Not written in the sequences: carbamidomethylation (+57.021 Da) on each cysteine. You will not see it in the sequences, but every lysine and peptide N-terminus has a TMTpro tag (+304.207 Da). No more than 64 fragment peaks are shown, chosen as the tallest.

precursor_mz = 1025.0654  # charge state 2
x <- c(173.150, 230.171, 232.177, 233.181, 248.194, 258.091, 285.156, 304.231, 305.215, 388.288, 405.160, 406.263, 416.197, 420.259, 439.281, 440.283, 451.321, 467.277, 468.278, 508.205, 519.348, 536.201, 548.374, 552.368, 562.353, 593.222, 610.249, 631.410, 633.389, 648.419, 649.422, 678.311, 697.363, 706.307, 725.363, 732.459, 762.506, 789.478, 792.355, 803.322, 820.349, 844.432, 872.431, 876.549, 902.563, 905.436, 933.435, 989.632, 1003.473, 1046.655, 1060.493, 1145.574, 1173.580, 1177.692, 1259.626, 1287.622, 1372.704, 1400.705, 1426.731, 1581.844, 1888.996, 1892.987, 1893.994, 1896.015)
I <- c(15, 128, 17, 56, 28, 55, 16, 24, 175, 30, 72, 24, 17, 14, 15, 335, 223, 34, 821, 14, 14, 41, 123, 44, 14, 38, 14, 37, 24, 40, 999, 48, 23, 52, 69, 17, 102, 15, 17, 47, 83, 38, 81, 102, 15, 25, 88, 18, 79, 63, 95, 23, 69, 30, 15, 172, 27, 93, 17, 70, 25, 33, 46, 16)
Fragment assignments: 451.321 = y1 | 552.368 = y2 | 649.422 = y3 | 762.506 = y4 | 876.549 = y5 | 989.632 = y6 | 1046.655 = y7 | 1177.692 = y8 | 1581.844 = y11 | 468.278 = b1 | 725.363 = b3 | 872.431 = b4 | 1003.473 = b5 | 1060.493 = b6 | 1173.580 = b7 | 1287.622 = b8 | 1400.705 = b9 | 631.410 = y3-H2O | 440.283 = a1 | 697.363 = a3 | 844.432 = a4 | 1259.626 = a8 | 1372.704 = a9 | 258.091 = int(PC) | 285.156 = int(GIN) | 405.160 = int(PCF) | 416.197 = int(MGIN) | 536.201 = int(PCFM) | 593.222 = int(PCFMG) | 706.307 = int(PCFMGI) | 305.215 = tag ion
Best candidate: YPCFMGINIPTK
Match confidence: almost certain, 99%
Mods: only the fixed ones | Theoretical neutral mass: 2048.1084 Da | Explained intensity: 78% | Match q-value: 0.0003 | Protein match: Amidophosphoribosyltransferase (PPAT, Q06203) | Position in protein: 424-435 | Order not fixed by the main ion series: P2-C3

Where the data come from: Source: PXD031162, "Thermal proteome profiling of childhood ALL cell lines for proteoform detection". The origin of the sample is Homo sapiens. Experimental condition: material: cells; health: childhood B cell precursor acute lymphoblastic leukemia; extract: soluble protein after heat treatment; fraction: 57. Digestion was done with trypsin. MS/MS on Q Exactive HF, fragmentation by HCD.